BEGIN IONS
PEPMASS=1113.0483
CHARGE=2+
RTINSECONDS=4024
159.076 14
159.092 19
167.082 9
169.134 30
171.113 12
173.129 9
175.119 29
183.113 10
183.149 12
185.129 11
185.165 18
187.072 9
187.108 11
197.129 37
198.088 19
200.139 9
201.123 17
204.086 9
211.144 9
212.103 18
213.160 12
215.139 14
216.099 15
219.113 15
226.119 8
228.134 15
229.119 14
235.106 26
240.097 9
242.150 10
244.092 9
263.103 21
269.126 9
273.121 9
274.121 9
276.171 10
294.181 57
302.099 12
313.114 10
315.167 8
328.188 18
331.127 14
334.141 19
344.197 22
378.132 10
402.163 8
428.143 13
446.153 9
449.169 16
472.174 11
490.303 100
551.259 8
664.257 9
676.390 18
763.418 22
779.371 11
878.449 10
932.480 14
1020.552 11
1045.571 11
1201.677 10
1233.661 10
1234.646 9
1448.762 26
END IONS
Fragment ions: y2 +FK at 294.18, y4 +PV at 490.30, y5 +W at 676.39, y6 +S at 763.42, y9 +TGV at 1020.55, y12 +GGV at 1233.66, y15 +GGT at 1448.76, b3 +GSA at 216.10, b4 +D at 331.13, b5 +D at 446.15, b7 +FA at 664.26, y2-H2O at 276.17, b3-H2O at 198.09, b4-H2O at 313.11, b5-H2O at 428.14, IGG internal at 228.13, AIG internal at 242.15, GGTG internal at 273.12, ADD internal at 302.10, TGGV internal at 315.17, DFA internal at 334.14, PVF internal at 344.20, DDF internal at 378.13, ADDF internal at 449.17, imm W at 159.09
Peptide: GSADDFAIGGTGGVTGVSWPVFK 0.99
Chemical formula: C101H149N25O32 | Precursor mass error: +0.9 ppm | Intensity explained: 48% | Bond coverage: 11 of 22 | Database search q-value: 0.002 | Neutral mass: 2224.082 Da

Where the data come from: Proteins were digested with trypsin. Frag. method: HCD.